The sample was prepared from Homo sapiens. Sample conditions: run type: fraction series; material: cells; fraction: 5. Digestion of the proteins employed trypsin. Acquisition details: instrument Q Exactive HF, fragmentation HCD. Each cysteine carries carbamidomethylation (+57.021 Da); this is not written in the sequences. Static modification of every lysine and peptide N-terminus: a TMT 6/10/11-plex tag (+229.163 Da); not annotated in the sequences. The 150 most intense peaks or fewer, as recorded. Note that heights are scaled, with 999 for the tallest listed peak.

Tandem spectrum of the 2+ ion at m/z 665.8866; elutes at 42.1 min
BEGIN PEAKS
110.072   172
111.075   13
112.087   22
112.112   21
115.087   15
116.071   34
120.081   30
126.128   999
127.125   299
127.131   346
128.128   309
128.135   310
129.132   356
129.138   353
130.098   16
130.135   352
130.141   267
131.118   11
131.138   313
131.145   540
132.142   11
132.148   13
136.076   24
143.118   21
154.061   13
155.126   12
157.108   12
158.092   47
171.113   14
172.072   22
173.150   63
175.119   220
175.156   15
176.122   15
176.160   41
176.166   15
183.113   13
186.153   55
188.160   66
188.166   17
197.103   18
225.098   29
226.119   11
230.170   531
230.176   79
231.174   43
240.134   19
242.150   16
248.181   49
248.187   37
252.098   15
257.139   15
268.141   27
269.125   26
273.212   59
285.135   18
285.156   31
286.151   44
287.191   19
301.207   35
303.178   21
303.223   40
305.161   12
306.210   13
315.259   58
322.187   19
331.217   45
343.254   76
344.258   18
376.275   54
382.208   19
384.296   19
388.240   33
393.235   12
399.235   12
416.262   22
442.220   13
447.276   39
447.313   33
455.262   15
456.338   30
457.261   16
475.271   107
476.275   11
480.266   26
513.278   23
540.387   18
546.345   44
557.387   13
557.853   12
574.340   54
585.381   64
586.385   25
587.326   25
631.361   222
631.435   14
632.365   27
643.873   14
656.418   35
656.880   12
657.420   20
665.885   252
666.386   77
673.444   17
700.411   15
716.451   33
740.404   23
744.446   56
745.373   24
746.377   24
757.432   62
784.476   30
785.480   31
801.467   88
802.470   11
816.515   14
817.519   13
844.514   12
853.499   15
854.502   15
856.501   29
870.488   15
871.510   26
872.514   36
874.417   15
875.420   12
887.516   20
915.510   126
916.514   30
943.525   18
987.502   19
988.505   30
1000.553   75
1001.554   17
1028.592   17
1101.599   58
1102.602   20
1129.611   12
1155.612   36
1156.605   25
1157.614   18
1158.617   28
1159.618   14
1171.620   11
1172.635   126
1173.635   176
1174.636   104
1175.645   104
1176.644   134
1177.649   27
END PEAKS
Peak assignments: 112.09: Imm-R-NH3, 126.13: tag reporter, 127.13: tag reporter, 127.13: tag reporter, 128.13: tag reporter, 128.14: tag reporter, 129.13: tag reporter, 129.14: tag reporter, 130.14: tag reporter, 130.14: tag reporter, 131.14: tag reporter, 131.15: tag reporter, 132.14: tag reporter M+1, 132.15: tag reporter M+1, 157.11: y1-H2O, 158.09: y1-NH3, 175.12: y1, 176.12: y1 M+1, 230.17: cleaved tag, 231.17: cleaved tag M+1, 285.16: int IGN, 286.15: y2-NH3, 303.18: y2, 303.22: a1, 331.22: b1, 388.24: b2, 399.24: y3-NH3, 416.26: y3, 447.28: a3, 457.26: b3-H2O, 475.27: b3, 476.28: b3 M+1, 513.28: y4-NH3, 546.35: a4, 574.34: b4, 587.33: y5, 631.36: b5, 632.37: b5 M+1, 656.88: precursor-H2O++, 665.89: precursor++, 666.39: precursor++ M+1, 700.41: y6, 716.45: a6, 740.40: y7-NH3, 744.45: b6, 757.43: y7, 801.47: b7, 802.47: b7 M+1, 856.50: y8, 887.52: a8, 915.51: b8, 916.51: b8 M+1, 943.53: y9, 1000.55: y10, 1001.55: y10 M+1, 1028.59: b9
Call: TGSVGIGNLQR, probability 99%
Modified residues: only the fixed ones
Formula: C53[13C]4H100N17[15N]O18
Cleavages seen: 10 of 10
Organism: Homo sapiens
Measured neutral mass: 1329.759 Da